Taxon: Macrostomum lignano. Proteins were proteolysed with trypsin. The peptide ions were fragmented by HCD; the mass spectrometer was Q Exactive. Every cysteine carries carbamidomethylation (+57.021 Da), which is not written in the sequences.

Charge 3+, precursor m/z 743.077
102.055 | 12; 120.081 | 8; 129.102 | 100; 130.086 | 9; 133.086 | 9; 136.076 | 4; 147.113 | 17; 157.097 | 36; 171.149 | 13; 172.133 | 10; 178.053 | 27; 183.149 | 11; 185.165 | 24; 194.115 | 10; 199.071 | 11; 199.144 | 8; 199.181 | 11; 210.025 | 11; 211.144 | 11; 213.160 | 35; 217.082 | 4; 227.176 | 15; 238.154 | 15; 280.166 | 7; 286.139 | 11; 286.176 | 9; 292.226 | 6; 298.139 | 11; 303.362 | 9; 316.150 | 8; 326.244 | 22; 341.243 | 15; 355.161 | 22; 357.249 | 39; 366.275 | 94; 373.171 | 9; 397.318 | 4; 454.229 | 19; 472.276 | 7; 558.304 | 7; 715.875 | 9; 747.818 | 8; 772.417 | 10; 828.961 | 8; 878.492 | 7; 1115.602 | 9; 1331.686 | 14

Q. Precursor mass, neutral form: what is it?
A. Using (m/z − 1.00728) × 3, the mass is 2226.209 Da.

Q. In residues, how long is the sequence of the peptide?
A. Number of residues: 22.

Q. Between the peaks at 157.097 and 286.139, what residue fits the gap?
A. The difference is 129.042, which corresponds to glutamate (E), residue mass 129.043.

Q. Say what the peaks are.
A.
* 102.055 = Imm-E
* 129.102 = a2
* 130.086 = y1-NH3
* 147.113 = y1
* 157.097 = b2
* 171.149 = internal VV-CO
* 183.149 = internal PI-CO
* 185.165 = internal VI-CO
* 199.071 = internal ES-H2O
* 199.144 = internal VV
* 199.181 = internal IL-CO
* 211.144 = internal PI
* 213.160 = internal VI
* 217.082 = internal ES
* 227.176 = internal IL
* 286.139 = b3
* 286.176 = y5 2+
* 298.139 = internal VES-H2O
* 316.150 = internal VES
* 326.244 = internal VIL
* 355.161 = b4-H2O
* 357.249 = y3
* 373.171 = b4
* 454.229 = b5-H2O
* 472.276 = y4
* 558.304 = y11 2+
* 715.875 = y14 2+
* 772.417 = y15 2+
* 828.961 = y16 2+
* 1115.602 = y11
* 1331.686 = y13

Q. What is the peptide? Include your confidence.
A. GVESVVILVTDGASNSKVDPIK 0.99

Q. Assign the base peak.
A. That peak, m/z 129.102, is a2: the first 2 residues (GV), charge 1+, minus CO.

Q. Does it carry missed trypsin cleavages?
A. Missed cleavage count: 1; located after K17.

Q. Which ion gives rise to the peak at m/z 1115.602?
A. The peak at m/z 1115.602 is the ion y11, which here means the last 11 residues (GASNSKVDPIK), charge 1+.